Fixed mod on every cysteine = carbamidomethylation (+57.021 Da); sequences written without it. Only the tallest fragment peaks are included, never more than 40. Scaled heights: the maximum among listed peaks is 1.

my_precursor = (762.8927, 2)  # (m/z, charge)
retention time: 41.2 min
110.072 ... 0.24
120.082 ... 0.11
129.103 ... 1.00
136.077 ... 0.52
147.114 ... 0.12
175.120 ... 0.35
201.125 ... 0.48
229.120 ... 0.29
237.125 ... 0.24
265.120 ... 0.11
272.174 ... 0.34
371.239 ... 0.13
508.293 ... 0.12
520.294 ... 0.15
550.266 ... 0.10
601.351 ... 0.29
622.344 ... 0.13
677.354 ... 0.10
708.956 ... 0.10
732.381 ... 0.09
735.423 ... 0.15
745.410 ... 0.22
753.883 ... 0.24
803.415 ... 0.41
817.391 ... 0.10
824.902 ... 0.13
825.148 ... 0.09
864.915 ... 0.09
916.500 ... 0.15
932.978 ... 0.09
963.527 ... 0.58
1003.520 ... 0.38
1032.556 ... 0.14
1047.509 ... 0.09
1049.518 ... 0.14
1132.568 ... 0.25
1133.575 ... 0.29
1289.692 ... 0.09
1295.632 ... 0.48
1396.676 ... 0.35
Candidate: KTYESLSDMVVPR, probability 0.99
Calculated mass: 1523.7654 Da; Intensity explained: 53%; Bonds covered: 10 of 12; Organism: Homo sapiens; Order taken from the database: S7-D8, M9-V10
Marked peaks:
136.08 → imm. Y
1295.63 → y11
201.13 → internal SL
803.42 → y7
1003.52 → y9
175.12 → y1
1396.68 → y12
272.17 → y2
1133.58 → y10 isotope
601.35 → y5
1132.57 → y10
237.13 → internal TY-CO
753.88 → precursor-H2O++
916.50 → y8
371.24 → y3
265.12 → internal TY

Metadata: The sample material stems from Homo sapiens. Which fragmentation method? HCD.